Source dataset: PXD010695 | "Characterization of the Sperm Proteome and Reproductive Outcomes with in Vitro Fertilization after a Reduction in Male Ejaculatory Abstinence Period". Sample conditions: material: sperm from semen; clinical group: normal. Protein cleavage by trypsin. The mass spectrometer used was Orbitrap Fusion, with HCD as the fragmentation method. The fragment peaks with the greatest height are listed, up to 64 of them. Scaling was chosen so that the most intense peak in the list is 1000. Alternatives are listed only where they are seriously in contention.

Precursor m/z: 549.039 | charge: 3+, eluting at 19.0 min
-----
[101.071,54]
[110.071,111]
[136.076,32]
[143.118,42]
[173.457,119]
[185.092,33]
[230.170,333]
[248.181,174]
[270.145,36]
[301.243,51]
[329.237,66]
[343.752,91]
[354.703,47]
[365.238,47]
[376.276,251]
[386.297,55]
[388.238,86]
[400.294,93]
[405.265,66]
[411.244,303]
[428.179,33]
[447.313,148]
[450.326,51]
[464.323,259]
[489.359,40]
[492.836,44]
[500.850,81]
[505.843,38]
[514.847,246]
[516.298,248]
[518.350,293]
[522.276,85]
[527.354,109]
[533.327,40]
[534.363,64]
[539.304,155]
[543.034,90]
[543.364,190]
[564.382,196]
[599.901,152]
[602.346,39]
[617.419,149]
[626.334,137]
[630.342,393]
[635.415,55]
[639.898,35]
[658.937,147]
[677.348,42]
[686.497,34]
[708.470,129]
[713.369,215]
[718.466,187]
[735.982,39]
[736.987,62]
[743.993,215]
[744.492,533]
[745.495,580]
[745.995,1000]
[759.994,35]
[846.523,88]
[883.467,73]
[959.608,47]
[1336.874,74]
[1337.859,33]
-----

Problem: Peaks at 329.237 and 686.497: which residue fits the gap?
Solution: The observed gap, 357.260, agrees with the residue mass of lysine (K) with a TMT 6/10/11-plex tag, 357.258.

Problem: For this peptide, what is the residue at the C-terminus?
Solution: Lysine, written K.

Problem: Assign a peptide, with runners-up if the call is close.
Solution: [+229.1629]-VK[+229.1629]IQTVAAK[+229.1629]
Confidence: 99%

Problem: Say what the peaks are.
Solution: 230.170 intact tag; 518.350 y3; 464.323 b4++; 376.276 y1; 514.847 b5++; 564.382 b6++; 543.364 precursor-NH3+++; 718.466 y5; 599.901 b7++; 617.419 y4; 447.313 y2; 658.937 y8++; 400.294 b3++; 343.752 b2++; 543.034 precursor-H2O+++; 846.523 y6; 329.237 b1; 635.415 b8++; 101.071 imm. Q; 301.243 a1; 959.608 y7; 505.843 b5-H2O++; 686.497 b2

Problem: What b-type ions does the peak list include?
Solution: b1, b2, b3, b4, b5, b6, b7 and b8.